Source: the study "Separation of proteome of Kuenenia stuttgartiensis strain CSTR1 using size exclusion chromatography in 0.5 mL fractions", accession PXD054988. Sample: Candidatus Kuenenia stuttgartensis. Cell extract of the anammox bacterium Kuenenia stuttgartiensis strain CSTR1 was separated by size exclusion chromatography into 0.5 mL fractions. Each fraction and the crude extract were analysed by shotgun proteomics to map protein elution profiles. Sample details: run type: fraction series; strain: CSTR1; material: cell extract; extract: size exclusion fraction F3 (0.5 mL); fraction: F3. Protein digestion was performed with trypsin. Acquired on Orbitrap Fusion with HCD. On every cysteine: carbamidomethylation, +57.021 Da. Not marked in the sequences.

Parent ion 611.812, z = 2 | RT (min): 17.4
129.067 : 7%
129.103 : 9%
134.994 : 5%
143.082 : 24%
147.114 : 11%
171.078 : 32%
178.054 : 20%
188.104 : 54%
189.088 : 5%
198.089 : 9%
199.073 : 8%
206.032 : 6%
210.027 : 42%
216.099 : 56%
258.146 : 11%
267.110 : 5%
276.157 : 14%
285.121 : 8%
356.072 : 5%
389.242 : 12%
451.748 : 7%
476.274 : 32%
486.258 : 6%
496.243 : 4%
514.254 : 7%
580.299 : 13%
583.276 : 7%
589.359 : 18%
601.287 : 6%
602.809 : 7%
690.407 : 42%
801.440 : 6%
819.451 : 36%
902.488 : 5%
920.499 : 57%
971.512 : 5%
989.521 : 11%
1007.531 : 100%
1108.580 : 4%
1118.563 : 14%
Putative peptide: NTSTETLSIEK (very high)
PTMs: none
Formula: C50H87N13O22
Bonds covered: 10 of 10
Protein: SPOR domain-containing protein (KsCSTR_43070, Q1PX67)
Protein positions: 86-96
Precursor neutral mass: 1221.609 Da
Fragment annotation:
129.067 : 7% "none"
129.103 : 9% "y1-H2O"
134.994 : 5% "none"
143.082 : 24% "none"
147.114 : 11% "y1"
171.078 : 32% "int(TS-H2O)"
178.054 : 20% "none"
188.104 : 54% "a2"
189.088 : 5% "int(TS)"
198.089 : 9% "b2-H2O"
199.073 : 8% "b2-NH3"
206.032 : 6% "none"
210.027 : 42% "none"
216.099 : 56% "b2"
258.146 : 11% "y2-H2O"
267.110 : 5% "none"
276.157 : 14% "y2"
285.121 : 8% "b3-H2O"
356.072 : 5% "none"
389.242 : 12% "y3"
451.748 : 7% "y8-H2O^2"
476.274 : 32% "y4"
486.258 : 6% "none"
496.243 : 4% "none"
514.254 : 7% "none"
580.299 : 13% "none"
583.276 : 7% "none"
589.359 : 18% "y5"
601.287 : 6% "none"
602.809 : 7% "precursor-H2O^2"
690.407 : 42% "y6"
801.440 : 6% "y7-H2O"
819.451 : 36% "y7"
902.488 : 5% "y8-H2O"
920.499 : 57% "y8"
971.512 : 5% "none"
989.521 : 11% "y9-H2O"
1007.531 : 100% "y9"
1108.580 : 4% "y10"
1118.563 : 14% "none"